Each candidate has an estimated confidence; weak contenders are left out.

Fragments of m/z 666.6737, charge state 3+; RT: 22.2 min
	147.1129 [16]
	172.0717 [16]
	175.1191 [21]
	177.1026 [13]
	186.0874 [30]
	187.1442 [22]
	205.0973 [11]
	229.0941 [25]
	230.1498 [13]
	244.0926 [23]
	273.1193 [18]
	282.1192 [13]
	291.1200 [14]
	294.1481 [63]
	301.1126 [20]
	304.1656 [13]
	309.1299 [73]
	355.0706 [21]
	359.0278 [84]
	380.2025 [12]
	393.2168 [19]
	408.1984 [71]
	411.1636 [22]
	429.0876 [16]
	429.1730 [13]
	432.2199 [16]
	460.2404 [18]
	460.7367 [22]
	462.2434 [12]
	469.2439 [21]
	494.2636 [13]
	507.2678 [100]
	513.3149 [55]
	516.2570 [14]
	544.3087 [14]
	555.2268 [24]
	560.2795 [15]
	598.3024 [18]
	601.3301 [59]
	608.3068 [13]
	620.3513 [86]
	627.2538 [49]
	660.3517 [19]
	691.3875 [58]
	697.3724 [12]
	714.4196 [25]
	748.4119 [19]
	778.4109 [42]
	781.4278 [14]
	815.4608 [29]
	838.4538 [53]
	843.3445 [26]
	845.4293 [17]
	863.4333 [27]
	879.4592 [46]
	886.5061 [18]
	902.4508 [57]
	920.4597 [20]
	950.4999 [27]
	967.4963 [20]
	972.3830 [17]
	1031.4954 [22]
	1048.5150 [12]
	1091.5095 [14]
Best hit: NGHVVIAGDGQATLGNTVM(ox)K (99%)
Mods: oxidation on M19; Elemental formula: C83H140N26O29S; Theoretical neutral mass: 1997.0000 Da; Intensity explained: 60%; Order not fixed by the main ion series: N1-G2, L14-G15
Peak assignments: 147.11 [y(1)] | 172.07 [b(2)] | 186.09 [int GQ] | 230.15 [y(2)-CH4SO] | 244.09 [int AGD] | 273.12 [int GNT] | 291.12 [b(3)-H2O] | 294.15 [y(2)] | 301.11 [int DGQ] | 309.13 [b(3)] | 380.20 [a(4)] | 393.22 [y(3)] | 408.20 [b(4)] | 432.22 [b(9)++] | 460.74 [b(10)++] | 494.26 [y(4)] | 507.27 [b(5)] | 544.31 [y(5)-CH4SO] | 560.28 [b(12)++] | 601.33 [y(6)-CH4SO] | 608.31 [y(5)] | 620.35 [b(6)] | 691.39 [b(7)] | 748.41 [b(8)] | 778.41 [y(7)] | 815.46 [y(8)-CH4SO] | 863.43 [b(9)] | 879.46 [y(8)] | 902.45 [b(10)-H2O] | 920.46 [b(10)] | 950.50 [y(9)] | 1031.50 [b(11)-NH3] | 1048.52 [b(11)]

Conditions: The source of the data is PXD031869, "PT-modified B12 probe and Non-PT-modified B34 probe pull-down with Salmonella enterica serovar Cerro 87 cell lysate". This one is from Salmonella enterica subsp. enterica serovar Cerro. Sample conditions: strain: Cerro 87; material: cell lysate pull-down; medium: LB; treatment: PT-modified DNA probe B12 pull-down. The proteins underwent trypsin digestion. Run on Q Exactive.